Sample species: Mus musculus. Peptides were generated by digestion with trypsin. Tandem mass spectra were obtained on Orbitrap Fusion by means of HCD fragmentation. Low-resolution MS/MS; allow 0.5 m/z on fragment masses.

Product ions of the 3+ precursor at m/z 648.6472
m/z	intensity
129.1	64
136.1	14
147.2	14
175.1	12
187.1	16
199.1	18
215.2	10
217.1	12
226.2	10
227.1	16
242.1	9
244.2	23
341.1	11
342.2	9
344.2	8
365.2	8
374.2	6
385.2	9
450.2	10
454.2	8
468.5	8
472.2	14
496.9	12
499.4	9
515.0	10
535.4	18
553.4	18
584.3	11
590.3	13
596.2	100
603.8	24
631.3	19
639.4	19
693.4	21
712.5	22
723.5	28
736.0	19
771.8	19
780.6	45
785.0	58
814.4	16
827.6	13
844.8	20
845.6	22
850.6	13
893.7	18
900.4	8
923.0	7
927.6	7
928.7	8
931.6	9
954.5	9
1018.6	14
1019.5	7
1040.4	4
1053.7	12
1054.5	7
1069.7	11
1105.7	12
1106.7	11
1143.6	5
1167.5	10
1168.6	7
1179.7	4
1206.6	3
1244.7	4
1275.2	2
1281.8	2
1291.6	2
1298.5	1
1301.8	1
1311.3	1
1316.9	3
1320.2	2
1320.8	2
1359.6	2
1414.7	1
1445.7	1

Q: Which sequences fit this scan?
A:
1) TGPENSNTDTLWRPMPK 0.99

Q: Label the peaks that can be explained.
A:
129.1,y1-H2O+
147.2,y1+
226.2,y2-H2O+
227.1,y2-NH3+
244.2,y2+
385.2,b4+
454.2,y4-H2O+
472.2,y4+
499.4,b5+
515.0,y8++
596.2,y15+++
723.5,y12++
780.6,y13++
785.0,b14++
814.4,y6+
844.8,y14++
893.7,y15++
927.6,y7+
1143.6,y9+
1244.7,y10+
1445.7,y12+

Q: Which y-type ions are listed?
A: y1, y2, y4, y6, y7, y8, y9, y10, y12, y13, y14 and y15.

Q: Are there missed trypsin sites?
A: Count: 0.

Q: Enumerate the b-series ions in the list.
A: b4, b5 and b14.